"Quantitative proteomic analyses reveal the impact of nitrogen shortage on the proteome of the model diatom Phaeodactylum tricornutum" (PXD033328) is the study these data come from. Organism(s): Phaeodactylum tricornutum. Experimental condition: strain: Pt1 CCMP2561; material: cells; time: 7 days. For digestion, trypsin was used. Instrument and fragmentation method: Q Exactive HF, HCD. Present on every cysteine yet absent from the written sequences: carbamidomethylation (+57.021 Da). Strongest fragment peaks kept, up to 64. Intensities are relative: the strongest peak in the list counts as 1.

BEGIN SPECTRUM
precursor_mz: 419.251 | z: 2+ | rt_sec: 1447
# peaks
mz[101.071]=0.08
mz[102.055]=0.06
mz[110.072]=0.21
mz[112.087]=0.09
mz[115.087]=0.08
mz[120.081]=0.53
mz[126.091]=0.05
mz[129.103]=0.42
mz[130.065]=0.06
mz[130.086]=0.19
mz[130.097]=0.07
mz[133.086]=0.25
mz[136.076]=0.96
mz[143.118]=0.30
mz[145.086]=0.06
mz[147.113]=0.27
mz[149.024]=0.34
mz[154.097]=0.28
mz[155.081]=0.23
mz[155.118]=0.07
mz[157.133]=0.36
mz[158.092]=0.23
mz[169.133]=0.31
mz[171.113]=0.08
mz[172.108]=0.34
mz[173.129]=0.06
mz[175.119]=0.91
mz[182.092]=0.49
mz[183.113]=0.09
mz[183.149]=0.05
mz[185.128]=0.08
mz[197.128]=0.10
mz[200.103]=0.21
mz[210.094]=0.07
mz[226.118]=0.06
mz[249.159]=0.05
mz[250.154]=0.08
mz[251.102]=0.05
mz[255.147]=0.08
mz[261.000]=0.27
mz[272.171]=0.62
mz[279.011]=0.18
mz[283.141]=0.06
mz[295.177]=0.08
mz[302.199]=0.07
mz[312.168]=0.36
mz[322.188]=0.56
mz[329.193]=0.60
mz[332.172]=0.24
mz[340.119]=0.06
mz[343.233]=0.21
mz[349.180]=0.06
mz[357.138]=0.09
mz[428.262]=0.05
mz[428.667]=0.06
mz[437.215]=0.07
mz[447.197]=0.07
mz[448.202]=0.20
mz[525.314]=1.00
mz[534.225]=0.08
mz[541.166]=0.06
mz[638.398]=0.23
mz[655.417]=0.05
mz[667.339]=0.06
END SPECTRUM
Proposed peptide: QALPVPGR
P(correct): 99%
Next best: none in contention
Monoisotopic mass: 836.4868 Da
Matched intensity: 34%
Cleavages seen: 5 of 7
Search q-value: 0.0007
Taxon: Phaeodactylum tricornutum
Observed mass: 836.487 Da
Residues whose order the peaks leave open: Q1-A2, P6-G7
Labelled peaks: 101.071 a1, 112.087 immonium R-NH3, 158.092 y1-NH3, 172.108 a2, 175.119 y1, 182.092 b2-H2O, 200.103 b2, 295.177 b3-H2O, 312.168 y3-NH3, 329.193 y3, 428.262 y4, 525.314 y5, 638.398 y6